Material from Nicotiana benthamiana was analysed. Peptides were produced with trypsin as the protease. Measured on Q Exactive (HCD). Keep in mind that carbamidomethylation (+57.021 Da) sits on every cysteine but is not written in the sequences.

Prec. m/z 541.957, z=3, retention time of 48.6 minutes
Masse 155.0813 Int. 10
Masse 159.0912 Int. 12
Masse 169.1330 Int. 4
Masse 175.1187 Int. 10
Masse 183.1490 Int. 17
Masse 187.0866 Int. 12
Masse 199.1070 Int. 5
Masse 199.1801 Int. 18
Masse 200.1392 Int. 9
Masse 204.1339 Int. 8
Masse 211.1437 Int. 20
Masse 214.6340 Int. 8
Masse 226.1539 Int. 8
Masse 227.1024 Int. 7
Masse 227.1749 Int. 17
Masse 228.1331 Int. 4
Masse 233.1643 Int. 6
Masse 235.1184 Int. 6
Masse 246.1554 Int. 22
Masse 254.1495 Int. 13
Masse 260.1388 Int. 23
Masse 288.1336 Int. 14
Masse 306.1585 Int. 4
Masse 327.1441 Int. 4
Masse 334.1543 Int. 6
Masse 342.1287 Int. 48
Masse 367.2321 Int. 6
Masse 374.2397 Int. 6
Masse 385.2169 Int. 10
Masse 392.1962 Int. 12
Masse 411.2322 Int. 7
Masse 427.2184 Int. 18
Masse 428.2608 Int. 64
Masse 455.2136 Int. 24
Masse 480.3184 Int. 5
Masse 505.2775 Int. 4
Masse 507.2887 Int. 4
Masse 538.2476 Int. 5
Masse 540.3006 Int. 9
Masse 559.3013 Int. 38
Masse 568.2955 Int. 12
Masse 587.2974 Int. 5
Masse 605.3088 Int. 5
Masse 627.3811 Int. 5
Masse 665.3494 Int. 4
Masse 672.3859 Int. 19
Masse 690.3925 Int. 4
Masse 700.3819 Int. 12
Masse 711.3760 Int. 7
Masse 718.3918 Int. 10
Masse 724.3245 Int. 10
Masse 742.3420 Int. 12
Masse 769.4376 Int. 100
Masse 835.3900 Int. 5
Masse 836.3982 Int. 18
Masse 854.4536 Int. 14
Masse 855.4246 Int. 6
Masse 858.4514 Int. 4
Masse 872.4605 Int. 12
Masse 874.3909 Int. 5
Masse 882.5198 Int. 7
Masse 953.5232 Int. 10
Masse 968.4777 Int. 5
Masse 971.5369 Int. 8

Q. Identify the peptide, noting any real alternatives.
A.
1. TWPEDILPLMPVGR, 99%

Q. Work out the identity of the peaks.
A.
175.1187  y1
428.2608  y4
214.6340  y4^2
559.3013  y5
672.3859  y6
769.4376  y7
882.5198  y8
288.1336  b2
742.3420  b6
855.4246  b7
411.2322  y4-NH3
724.3245  b6-H2O
260.1388  a2
183.1490  int LP-CO
199.1070  int PE-CO
199.1801  int IL-CO
211.1437  int LP
227.1024  int PE
227.1749  int IL
254.1495  int PVG
342.1287  int PED
455.2136  int PEDI
568.2955  int PEDIL
665.3494  int PEDILP
159.0912  imm(W)

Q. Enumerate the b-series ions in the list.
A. b2, b6 and b7.